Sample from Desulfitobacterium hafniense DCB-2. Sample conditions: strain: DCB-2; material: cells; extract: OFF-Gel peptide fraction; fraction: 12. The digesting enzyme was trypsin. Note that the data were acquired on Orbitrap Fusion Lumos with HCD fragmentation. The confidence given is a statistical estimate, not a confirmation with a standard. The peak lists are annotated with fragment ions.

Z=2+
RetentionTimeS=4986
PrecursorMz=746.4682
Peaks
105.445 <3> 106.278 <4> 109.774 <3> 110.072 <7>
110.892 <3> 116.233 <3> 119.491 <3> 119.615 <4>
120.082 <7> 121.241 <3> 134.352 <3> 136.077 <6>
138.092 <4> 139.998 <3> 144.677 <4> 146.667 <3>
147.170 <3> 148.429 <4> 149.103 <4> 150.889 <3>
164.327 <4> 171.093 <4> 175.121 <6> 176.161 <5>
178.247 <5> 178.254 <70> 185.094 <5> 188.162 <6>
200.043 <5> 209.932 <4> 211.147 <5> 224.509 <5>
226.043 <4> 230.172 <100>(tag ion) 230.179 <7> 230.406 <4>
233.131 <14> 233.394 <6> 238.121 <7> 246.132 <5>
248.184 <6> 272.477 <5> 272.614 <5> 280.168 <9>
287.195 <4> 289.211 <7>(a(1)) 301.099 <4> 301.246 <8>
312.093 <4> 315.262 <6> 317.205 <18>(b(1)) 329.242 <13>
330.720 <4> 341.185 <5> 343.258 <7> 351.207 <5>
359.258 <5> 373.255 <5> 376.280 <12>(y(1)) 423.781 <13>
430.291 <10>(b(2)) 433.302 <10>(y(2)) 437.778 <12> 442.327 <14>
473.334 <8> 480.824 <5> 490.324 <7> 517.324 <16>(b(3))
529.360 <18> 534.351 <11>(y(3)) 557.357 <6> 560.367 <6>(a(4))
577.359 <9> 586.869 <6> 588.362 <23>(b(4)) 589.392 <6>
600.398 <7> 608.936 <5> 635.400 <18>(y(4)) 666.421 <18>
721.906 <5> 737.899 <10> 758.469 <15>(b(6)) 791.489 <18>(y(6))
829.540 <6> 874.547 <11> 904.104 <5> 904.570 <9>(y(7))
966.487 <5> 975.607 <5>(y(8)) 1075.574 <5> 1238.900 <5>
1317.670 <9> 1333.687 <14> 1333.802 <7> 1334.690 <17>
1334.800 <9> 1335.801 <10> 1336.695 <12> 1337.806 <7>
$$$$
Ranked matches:
- [TMT6plex]-SLSAIGVTTGK[TMT6plex] - near certain
Calculated monoisotopic mass: 1490.9074 Da
Error: +9.7 ppm
Share of listed intensity explained: 31%
Bonds covered: 10 of 10
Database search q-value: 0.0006
Taxon: Desulfitobacterium hafniense
Neutral mass: 1490.922 Da
Peptide ends: one end was not made by the enzyme
Order taken from the database: none